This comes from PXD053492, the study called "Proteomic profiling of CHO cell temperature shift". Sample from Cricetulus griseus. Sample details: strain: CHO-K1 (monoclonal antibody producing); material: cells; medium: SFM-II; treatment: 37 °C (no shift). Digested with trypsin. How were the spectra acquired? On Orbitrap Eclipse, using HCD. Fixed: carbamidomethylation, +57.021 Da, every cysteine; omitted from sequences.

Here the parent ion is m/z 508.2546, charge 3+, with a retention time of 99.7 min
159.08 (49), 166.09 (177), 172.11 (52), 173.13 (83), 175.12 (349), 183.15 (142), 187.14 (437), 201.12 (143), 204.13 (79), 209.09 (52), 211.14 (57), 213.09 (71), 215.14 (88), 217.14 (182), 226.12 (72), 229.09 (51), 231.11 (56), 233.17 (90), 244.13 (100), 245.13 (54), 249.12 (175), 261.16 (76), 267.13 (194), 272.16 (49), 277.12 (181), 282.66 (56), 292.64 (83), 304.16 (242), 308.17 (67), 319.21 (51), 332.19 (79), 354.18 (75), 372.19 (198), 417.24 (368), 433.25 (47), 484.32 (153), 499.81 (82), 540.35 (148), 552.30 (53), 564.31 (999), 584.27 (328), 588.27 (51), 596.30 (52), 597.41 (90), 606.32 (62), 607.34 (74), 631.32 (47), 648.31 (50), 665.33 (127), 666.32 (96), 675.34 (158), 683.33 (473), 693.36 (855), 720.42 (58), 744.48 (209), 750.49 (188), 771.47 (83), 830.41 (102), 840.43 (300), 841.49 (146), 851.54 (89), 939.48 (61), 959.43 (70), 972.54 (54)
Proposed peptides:
  DKQPDVFEFLER [very high, 99%]
Molecular formula: C69H103N17O22; Monoisotopic mass: 1521.7464 Da; Bond coverage: 9 of 11
Fragment matches:
175.12: y1
213.09: int. PD
226.12: b2-H2O
233.17: int. FL-CO
244.13: b2
249.12: int. FE-CO
261.16: int. FL
277.12: int. FE
282.66: y4 2+
292.64: b5 2+
304.16: y2
354.18: b3-H2O
372.19: b3
417.24: y3
564.31: y4
584.27: b5
588.27: int. PDVFE
631.32: y10-H2O 2+
665.33: b6-H2O
675.34: y5-H2O
683.33: b6
693.36: y5
830.41: b7
840.43: y6